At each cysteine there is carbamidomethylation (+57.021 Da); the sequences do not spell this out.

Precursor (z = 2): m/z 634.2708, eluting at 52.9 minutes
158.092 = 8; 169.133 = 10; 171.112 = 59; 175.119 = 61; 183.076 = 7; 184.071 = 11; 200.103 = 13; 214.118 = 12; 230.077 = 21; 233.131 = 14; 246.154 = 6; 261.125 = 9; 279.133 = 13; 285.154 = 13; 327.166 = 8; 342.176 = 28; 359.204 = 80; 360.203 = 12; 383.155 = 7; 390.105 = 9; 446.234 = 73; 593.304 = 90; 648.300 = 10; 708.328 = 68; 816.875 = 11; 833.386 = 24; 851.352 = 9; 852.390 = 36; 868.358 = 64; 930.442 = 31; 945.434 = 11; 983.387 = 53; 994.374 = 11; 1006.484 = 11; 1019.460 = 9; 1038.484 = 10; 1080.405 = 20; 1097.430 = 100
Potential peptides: {"AVNDCDFSPSR": "99%"}
Modified residues: only the fixed ones | Chemical formula: C51H78N16O20S | Monoisotopic mass: 1266.5299 Da | Error: -2.2 ppm | Bond coverage: 8 of 10 | Taxon: Ruegeria pomeroyi | Precursor neutral mass: 1266.527 Da | Peptide ends: one end was not made by the enzyme | Order not fixed by the main ion series: A1-V2, P9-S10
Fragment ions: y9 (1097.43); y5 (593.30); y3 (359.20); y4 (446.23); y6 (708.33); y7 (868.36); y1 (175.12); b2 (171.11); y8 (983.39); y3-NH3 (342.18); internal ND (230.08); y9-NH3 (1080.41); b3 (285.15); internal VN (214.12); internal NDC (390.11); y1-NH3 (158.09); b4-NH3 (383.16)

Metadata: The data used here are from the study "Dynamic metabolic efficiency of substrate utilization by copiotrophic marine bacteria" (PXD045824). The study covers Alteromonas macleodii and Ruegeria pomeroyi DSS-3. Experimental condition: strain: DSS-3; material: cells; medium: acetate. The proteins underwent trypsin digestion. Analysis was carried out on Orbitrap Fusion.